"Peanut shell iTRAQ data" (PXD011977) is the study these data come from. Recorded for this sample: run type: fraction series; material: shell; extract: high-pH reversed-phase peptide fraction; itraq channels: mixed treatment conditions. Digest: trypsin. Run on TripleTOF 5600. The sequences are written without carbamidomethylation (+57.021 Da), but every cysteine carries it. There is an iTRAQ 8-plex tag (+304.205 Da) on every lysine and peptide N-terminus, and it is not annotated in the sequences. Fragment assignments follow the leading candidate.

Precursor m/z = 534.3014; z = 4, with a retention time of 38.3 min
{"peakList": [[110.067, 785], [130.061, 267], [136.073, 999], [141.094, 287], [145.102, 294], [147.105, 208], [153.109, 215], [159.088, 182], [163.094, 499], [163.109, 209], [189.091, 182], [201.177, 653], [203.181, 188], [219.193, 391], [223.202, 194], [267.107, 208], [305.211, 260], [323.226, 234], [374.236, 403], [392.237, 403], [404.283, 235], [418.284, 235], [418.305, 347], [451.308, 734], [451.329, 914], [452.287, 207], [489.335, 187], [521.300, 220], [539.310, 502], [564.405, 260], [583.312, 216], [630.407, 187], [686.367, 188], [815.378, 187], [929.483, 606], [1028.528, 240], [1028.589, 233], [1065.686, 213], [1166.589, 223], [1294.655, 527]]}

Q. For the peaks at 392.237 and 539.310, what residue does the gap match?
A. The gap amounts to 147.073; the matching residue is phenylalanine (F) at residue mass 147.068.

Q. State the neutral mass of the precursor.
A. 2133.176 Da, which is the difference m/z − 1.00728 multiplied by 4.

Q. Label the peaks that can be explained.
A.
136.07 imm(Y)
929.48 b5+
1294.66 b8+
539.31 b2+
392.24 b1+
564.41 y2+
1028.53 b6+
521.30 b2-H2O+
583.31 b7++

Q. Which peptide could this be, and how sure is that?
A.
  SFFQDVHELYIK (0.99)

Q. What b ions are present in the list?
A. b1, b2, b5, b6, b7 and b8.

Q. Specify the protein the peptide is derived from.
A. Trafficking protein particle complex subunit (Ahy_A10g049781, A0A445B7X8), residues 94 to 105.